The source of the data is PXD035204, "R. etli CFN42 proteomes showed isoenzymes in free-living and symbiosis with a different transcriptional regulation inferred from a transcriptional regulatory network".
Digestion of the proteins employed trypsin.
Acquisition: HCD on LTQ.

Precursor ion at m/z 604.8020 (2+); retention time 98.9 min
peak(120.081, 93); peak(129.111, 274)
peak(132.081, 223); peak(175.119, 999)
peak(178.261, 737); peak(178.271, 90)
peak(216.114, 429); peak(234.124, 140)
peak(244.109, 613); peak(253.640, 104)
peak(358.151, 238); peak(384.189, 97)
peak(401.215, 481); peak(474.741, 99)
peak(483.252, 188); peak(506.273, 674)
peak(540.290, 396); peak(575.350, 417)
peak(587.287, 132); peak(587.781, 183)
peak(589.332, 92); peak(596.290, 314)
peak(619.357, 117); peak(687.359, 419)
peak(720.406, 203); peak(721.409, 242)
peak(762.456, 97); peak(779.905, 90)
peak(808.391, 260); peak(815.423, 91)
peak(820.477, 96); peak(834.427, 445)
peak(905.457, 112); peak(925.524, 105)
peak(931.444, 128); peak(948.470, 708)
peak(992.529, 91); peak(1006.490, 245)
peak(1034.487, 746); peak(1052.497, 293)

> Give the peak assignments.
175.119 y1, 401.215 y3, 483.252 y7++, 244.109 b2, 358.151 b3, 808.391 b6, 1034.487 b8, 384.189 y3-NH3, 540.290 y4-NH3, 687.359 y5-NH3, 834.427 y6-NH3, 948.470 y7-NH3, 474.741 y7-NH3++, 216.114 a2, 1006.490 a8, 596.290 prec-NH3++, 120.081 F immonium

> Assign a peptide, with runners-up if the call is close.
GWNFFRPER
Conf.: high
Next best: nothing close

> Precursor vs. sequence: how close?
m/z calculated: 604.8016. Resulting error: +0.6 ppm.

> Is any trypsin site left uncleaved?
No.